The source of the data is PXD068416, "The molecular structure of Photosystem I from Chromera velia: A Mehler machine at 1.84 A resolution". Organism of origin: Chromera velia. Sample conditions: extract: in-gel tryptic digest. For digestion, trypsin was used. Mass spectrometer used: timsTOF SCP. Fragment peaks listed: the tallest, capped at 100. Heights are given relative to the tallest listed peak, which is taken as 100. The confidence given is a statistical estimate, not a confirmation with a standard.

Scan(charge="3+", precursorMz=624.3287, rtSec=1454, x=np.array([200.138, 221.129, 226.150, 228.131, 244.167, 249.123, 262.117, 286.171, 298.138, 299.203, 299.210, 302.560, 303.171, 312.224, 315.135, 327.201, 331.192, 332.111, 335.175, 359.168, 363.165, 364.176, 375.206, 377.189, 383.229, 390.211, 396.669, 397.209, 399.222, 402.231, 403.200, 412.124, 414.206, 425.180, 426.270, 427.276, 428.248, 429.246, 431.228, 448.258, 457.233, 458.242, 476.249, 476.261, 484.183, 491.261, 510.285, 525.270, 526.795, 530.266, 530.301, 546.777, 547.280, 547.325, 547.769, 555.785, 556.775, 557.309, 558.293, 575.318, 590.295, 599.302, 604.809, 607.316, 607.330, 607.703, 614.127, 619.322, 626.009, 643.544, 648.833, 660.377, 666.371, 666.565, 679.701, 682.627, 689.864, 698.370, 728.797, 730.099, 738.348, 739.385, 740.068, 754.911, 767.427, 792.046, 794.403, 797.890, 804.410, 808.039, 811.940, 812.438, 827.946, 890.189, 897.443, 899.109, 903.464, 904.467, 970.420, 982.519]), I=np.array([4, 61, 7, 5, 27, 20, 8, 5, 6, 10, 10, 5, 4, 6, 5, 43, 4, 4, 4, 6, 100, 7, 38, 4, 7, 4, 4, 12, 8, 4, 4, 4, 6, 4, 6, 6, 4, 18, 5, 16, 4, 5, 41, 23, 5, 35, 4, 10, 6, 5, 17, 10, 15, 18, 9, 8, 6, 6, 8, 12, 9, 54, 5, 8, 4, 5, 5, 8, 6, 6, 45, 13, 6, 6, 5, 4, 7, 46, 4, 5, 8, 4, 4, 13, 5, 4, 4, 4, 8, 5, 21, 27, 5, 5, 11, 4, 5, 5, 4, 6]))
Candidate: TFNLVVSEPSHTAIMPK 0.99
Elemental formula: C84H135N21O25S | Calculated mass: 1869.9659 Da | Error: -0.9 ppm | Share of listed intensity explained: 62% | Measured neutral mass: 1869.964 Da
Explained peaks: 244.167 is y2 | 375.206 is y3 | 660.377 is y6 | 399.222 is y7^2 | 491.261 is y9^2 | 555.785 is y10^2 | 599.302 is y11^2 | 648.833 is y12^2 | 698.370 is y13^2 | 754.911 is y14^2 | 811.940 is y15^2 | 249.123 is b2 | 363.165 is b3 | 476.249 is b4 | 575.318 is b5 | 390.211 is y7-H2O^2 | 546.777 is y10-H2O^2 | 590.295 is y11-H2O^2 | 689.864 is y13-NH3^2 | 458.242 is b4-H2O | 557.309 is b5-H2O | 558.293 is b5-NH3 | 221.129 is a2 | 335.175 is a3 | 448.258 is a4 | 547.325 is a5 | 262.117 is internal FN | 327.201 is internal NLV | 426.270 is internal NLVV | 607.316 is internal PSHTAI | 812.438 is y15^2 isotope